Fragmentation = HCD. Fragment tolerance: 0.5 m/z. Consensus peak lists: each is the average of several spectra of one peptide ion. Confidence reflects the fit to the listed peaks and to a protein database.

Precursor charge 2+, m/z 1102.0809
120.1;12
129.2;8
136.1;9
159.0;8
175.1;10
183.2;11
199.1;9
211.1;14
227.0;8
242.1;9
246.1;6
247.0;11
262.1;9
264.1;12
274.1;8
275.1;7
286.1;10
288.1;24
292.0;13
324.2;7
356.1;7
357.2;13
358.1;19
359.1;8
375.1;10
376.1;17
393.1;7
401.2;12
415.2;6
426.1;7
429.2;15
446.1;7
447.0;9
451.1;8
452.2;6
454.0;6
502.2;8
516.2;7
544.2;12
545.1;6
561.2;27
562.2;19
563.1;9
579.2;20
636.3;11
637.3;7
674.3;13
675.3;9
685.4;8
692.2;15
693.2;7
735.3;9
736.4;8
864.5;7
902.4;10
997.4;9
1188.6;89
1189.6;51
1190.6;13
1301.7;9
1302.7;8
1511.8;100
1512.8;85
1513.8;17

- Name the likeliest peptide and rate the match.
  QYTADIPLIPNLEVWFQR - secure, 99%

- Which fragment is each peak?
  120.1 Imm-F | 136.1 Imm-Y | 159.0 Imm-W | 175.1 y1 | 264.1 a2 | 274.1 b2-H2O | 286.1 y2-NH3 | 292.0 b2 | 375.1 b3-H2O | 376.1 b3-NH3 | 393.1 b3 | 446.1 b4-H2O | 447.0 b4-NH3 | 561.2 b5-H2O | 579.2 b5 | 636.3 y4 | 674.3 b6-H2O | 692.2 b6 | 693.2 b6 M+1 | 735.3 y5 | 864.5 y6 | 902.4 b8 | 997.4 b9-H2O | 1188.6 y9 | 1189.6 y9 M+1 | 1301.7 y10 | 1302.7 y10 M+1 | 1511.8 y12 | 1512.8 y12 M+1

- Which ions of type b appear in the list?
  b2, b3, b5, b6 and b8.